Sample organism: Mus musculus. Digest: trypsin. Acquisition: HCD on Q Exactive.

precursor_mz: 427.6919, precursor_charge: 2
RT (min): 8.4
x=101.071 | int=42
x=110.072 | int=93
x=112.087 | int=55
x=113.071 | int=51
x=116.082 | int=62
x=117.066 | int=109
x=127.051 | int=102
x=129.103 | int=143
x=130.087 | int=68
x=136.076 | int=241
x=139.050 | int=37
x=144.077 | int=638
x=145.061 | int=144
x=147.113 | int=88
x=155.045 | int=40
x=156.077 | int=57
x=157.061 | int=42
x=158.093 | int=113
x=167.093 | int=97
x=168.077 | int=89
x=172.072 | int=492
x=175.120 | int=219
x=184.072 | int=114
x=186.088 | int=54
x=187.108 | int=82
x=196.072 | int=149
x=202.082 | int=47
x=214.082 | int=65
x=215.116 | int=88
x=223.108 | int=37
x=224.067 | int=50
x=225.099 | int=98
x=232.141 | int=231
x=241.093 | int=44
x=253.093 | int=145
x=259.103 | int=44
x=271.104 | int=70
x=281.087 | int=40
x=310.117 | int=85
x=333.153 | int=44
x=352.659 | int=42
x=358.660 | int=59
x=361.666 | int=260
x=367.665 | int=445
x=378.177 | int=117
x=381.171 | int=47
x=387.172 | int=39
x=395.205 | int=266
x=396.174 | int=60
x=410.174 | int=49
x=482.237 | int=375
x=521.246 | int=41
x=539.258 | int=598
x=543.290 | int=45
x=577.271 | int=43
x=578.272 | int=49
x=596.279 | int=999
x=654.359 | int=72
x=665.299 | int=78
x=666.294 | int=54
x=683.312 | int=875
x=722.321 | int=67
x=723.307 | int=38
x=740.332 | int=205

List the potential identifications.
[Carbamidomethyl]-GGSGGSYGR - 0.90

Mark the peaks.
112.09 R-17 immonium, 117.07 int. GS-28, 127.05 int. GS-18, 136.08 Y immonium, 144.08 a2, 145.06 int. GS, 158.09 y1-17, 172.07 b2, 175.12 y1, 184.07 int. GSG-18, 202.08 int. GSG, 215.12 y2-17, 232.14 y2, 241.09 b3-18, 259.10 b3, 333.15 y7-18^2, 361.67 y8-18^2, 378.18 y3-17, 395.21 y3, 482.24 y4, 521.25 y5-18, 539.26 y5, 578.27 y6-18, 596.28 y6, 665.30 y7-18, 683.31 y7, 722.32 y8-18, 723.31 y8-17, 740.33 y8

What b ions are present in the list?
b2 and b3.